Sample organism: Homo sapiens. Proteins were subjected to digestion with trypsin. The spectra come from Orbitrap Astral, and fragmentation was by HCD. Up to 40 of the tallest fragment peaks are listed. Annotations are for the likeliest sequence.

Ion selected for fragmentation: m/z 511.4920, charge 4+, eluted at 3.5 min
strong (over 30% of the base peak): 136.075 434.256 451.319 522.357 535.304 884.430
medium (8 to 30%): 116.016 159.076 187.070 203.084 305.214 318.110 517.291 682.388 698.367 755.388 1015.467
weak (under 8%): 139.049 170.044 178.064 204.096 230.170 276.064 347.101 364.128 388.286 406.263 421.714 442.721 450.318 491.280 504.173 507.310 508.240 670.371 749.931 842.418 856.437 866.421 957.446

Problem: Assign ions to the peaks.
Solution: y_1 451.319, y_2 522.357, y_3 682.388, y_4 842.418, y_4²⁺ 421.714, y_5 957.446, b_1 434.256, b_2 535.304, b_3 698.367, b_4 755.388, b_5 884.430, b_6 1015.467, b_2-H2O 517.291, b_5-H2O 866.421, a_1 406.263, a_2 507.310, a_3 670.371, a_5 856.437, int(GE-CO) 159.076, int(GE) 187.070, int(MA) 203.084, int(DC[Carbamidomethyl]) 276.064, int(GEM) 318.110, int(ADC[Carbamidomethyl]) 347.101, immonium Y 136.075, whole tag 305.214

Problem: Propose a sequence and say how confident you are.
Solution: {"[TMTpro]-ETYGEMADC[Carbamidomethyl]C[Carbamidomethyl]AK[TMTpro]": "99%"}

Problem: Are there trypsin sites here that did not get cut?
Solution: It has none.

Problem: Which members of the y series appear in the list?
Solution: y1, y2, y3, y4 and y5.